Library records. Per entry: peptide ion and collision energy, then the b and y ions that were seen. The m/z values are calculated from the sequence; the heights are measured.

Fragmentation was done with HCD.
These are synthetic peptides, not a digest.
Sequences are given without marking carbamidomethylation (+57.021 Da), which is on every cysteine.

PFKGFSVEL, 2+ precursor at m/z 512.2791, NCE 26
132.102 406 y1
245.128 114 b2
261.145 229 y2
360.213 31 y3
373.223 156 b3
382.211 135 b7++
430.245 31 b4
446.732 999 b8++
577.313 125 b5
651.335 21 y6
664.345 135 b6
763.414 708 b7
779.430 208 y7
892.456 437 b8
926.498 219 y8

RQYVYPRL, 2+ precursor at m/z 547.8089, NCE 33
132.102 10 y1
385.256 10 y3
482.262 60 b7++
547.299 80 b4
548.319 999 y4
647.388 20 y5
710.362 100 b5
810.451 30 y6
938.509 50 y7

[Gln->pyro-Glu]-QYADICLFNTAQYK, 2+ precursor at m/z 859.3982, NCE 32
147.113 130 y1
275.103 150 b2
310.176 280 y2
346.140 400 b3
438.235 160 y3
461.167 999 b4
509.272 210 y4
574.251 330 b5
610.320 160 y5
724.362 400 y6
734.281 90 b6
847.365 20 b7
871.431 430 y7
984.515 260 y8
1144.546 400 y9
1257.630 30 y10
1372.657 20 y11

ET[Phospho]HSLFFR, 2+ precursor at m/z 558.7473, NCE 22
175.119 220 y1
311.064 80 b2
322.187 320 y2
403.719 989 y6++
469.256 539 y3
494.226 180 y7++
582.340 310 y4
648.239 160 b5
669.372 999 y5
806.431 200 y6

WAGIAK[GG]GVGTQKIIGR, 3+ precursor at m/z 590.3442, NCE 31
175.119 40 y1
232.140 120 y2
258.124 260 b2
293.705 10 y5++
315.145 190 b3
345.224 130 y3
371.206 20 b6++
408.259 20 y7++
428.229 20 b4
436.769 80 y8++
458.309 140 y4
486.303 30 y9++
514.814 230 y10++
586.404 90 y5
635.883 260 y11++
671.402 679 y12++
714.462 40 y6
727.944 150 y13++
741.404 20 b6
756.454 999 y14++
791.973 529 y15++
797.957 110 b15++
815.510 40 y7
872.531 230 y8
971.600 50 y9
1028.621 260 y10
1270.759 20 y11
1341.796 10 y12

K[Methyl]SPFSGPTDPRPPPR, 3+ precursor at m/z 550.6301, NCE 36
175.119 20 y1
230.150 10 b2
233.642 10 y4++
360.219 999 y6++
369.224 20 y3
466.277 190 y4
474.271 10 b4
662.344 10 y12++
710.870 30 y13++
719.431 40 y6
754.386 10 y14++
931.452 180 b9

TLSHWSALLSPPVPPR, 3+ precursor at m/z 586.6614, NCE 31
175.119 20 y1
215.139 40 b2
272.172 20 y2
283.176 210 y5++
331.703 999 y6++
369.224 250 y3
392.193 20 b7++
439.230 70 b4
468.293 70 y4
548.793 10 b10++
565.346 909 y5
597.319 50 b11++
625.309 90 b5
662.398 569 y6
712.341 70 b6
749.430 260 y7
783.378 270 b7
862.515 50 y8
896.462 440 b8
1009.547 120 b9
1096.579 80 b10

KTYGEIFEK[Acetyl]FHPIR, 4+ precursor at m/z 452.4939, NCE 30
175.119 200 y1
193.132 40 y3++
230.150 40 b2
261.661 70 y4++
288.203 40 y2
335.195 60 y5++
372.538 160 y8+++
385.256 989 y3
393.213 30 b3
420.248 430 y6++
429.220 50 b10+++
450.235 110 b4
484.769 569 y7++
522.315 420 y4
558.303 999 y8++
579.277 879 b5
614.846 70 y9++
669.383 440 y5
692.361 310 b6
839.489 190 y6
968.531 70 y7

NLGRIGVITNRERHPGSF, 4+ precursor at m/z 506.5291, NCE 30
166.086 150 y1
253.118 30 y2
407.193 40 y4
438.562 30 y11+++
441.257 20 b4
539.641 30 b14+++
571.992 10 b15+++
580.320 30 y15+++
590.999 30 b16+++
599.327 999 y16+++
600.797 120 y10++
611.362 60 b6
620.010 60 b17+++
637.022 450 y17+++
657.339 170 y11++
706.873 30 y12++
735.384 50 y13++
740.429 20 b13++
791.926 10 y14++

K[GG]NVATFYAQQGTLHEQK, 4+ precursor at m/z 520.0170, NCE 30
147.113 340 y1
264.150 50 b4++
271.140 110 y4++
275.171 200 y2
314.674 70 b5++
357.188 300 b2
404.214 140 y3
406.717 140 y7++
434.886 60 y11+++
456.257 799 b3
469.740 110 b7++
470.746 150 y8++
527.294 390 b4
534.775 250 y9++
541.273 370 y4
570.294 999 y10++
628.341 539 b5
651.826 769 y11++
654.357 140 y5
725.360 260 y12++
755.405 300 y6
775.410 519 b6
775.884 300 y13++
811.402 90 y14++
812.426 619 y7
938.473 90 b7
940.485 330 y8
1068.543 80 y9
1139.580 150 y10
1302.644 80 y11

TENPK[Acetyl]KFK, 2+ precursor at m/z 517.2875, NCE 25
147.113 110 y1
231.098 819 b2
294.181 150 y2
345.140 240 b3
345.221 100 y5++
402.242 999 y6++
422.276 80 y3
466.764 190 y7++
592.382 20 y4
612.299 30 b5
689.434 799 y5
740.394 20 b6
803.477 919 y6
887.462 90 b7
932.520 20 y7

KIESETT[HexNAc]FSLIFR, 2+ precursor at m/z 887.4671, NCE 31
175.119 590 y1
242.186 863 b2
322.187 590 y2
371.229 999 b3
435.271 409 y3
458.261 182 b4
548.355 182 y4
587.304 636 b5
635.388 772 y5
670.335 182 b10++
688.351 318 b6
782.456 999 y6
1086.583 136 y7
1187.631 500 y8
1316.673 227 y9
1403.705 500 y10
1452.747 91 b11
1532.748 954 y11
1645.832 272 y12